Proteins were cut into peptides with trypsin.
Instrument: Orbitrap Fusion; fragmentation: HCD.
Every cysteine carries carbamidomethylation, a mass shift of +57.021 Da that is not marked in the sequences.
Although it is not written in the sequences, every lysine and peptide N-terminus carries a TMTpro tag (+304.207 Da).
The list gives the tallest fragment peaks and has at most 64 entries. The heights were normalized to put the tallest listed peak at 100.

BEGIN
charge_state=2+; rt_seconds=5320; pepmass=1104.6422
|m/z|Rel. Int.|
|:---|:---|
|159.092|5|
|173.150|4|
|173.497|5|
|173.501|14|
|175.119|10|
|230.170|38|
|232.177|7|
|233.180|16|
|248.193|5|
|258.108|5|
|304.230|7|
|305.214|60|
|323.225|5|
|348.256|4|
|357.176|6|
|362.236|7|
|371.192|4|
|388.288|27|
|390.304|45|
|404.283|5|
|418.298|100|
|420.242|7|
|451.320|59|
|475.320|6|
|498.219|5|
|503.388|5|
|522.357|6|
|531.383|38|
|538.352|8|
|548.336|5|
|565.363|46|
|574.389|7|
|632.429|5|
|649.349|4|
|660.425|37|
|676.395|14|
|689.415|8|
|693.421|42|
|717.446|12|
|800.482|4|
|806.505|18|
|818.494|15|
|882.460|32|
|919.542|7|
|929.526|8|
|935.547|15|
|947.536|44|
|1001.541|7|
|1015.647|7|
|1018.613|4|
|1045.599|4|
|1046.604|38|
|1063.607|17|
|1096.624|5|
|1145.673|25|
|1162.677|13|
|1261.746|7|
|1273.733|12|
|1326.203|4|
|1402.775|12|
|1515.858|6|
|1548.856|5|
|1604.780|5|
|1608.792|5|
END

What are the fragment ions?
  451.320 y1
  565.363 y2
  693.421 y3
  806.505 y4
  935.547 y5
  1063.607 y6
  1162.677 y7
  1261.746 y8
  1548.856 y11
  418.298 b1
  531.383 b2
  660.425 b3
  717.446 b4
  818.494 b5
  947.536 b6
  1046.604 b7
  1145.673 b8
  1273.733 b9
  1402.775 b10
  1515.858 b11
  548.336 y2-NH3
  676.395 y3-NH3
  1045.599 y6-H2O
  800.482 b5-H2O
  929.526 b6-H2O
  390.304 a1
  503.388 a2
  632.429 a3
  919.542 a6
  1018.613 a7
  258.108 int. QE
  357.176 int. VQE
  371.192 int. QEI
  305.214 tag ion

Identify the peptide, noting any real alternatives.
- IIEGTEVVQEIQNK [very high, 99%]

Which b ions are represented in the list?
b1, b2, b3, b4, b5, b6, b7, b8, b9, b10 and b11.

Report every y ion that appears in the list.
y1, y2, y3, y4, y5, y6, y7, y8 and y11.

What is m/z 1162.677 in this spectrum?
The peak at m/z 1162.677 is y7: the last 7 residues (VQEIQNK), charge 1+.

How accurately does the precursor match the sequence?
The error is +1.8 ppm, given a calculated m/z of 1104.6402.